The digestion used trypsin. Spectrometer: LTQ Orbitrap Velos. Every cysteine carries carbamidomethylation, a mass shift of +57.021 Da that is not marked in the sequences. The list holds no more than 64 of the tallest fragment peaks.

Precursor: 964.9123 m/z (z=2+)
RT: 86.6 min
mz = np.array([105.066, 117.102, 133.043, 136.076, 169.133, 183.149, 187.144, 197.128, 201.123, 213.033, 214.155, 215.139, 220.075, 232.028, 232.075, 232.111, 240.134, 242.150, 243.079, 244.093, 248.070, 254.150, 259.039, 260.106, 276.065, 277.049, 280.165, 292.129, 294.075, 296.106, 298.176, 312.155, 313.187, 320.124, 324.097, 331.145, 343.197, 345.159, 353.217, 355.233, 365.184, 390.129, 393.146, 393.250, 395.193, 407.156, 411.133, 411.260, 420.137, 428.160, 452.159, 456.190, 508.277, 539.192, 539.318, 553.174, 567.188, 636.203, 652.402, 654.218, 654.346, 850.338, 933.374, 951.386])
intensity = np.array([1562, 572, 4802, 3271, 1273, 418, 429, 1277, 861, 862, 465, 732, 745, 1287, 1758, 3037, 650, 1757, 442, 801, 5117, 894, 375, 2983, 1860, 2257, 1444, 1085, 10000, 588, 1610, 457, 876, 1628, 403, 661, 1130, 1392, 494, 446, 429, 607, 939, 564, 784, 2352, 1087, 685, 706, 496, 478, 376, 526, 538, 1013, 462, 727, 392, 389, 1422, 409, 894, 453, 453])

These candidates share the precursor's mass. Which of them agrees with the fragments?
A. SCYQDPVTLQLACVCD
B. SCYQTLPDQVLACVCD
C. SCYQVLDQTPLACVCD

The answer is A.

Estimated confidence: secure, 99%
Fragment ions:
immonium C(cam)	133.043
immonium Y	136.076
a2+	220.075
b2+	248.070
y2-H2O+	276.065
internal PVT-H2O	280.165
y2+	294.075
internal PVT	298.176
internal DPV	312.155
internal QLA	313.187
internal ACV	331.145
internal TLQ	343.197
internal LAC	345.159
internal LQL	355.233
y3+	393.146
internal YQD	407.156
b3+	411.133
internal PVTL	411.260
internal CVC	420.137
internal CYQ	452.159
b4+	539.192
internal PVTLQ	539.318
y4+	553.174
internal CYQD	567.188
b5-H2O+	636.203
internal PVTLQL	652.402
b5+	654.218
b7+	850.338
b8-H2O+	933.374
b8+	951.386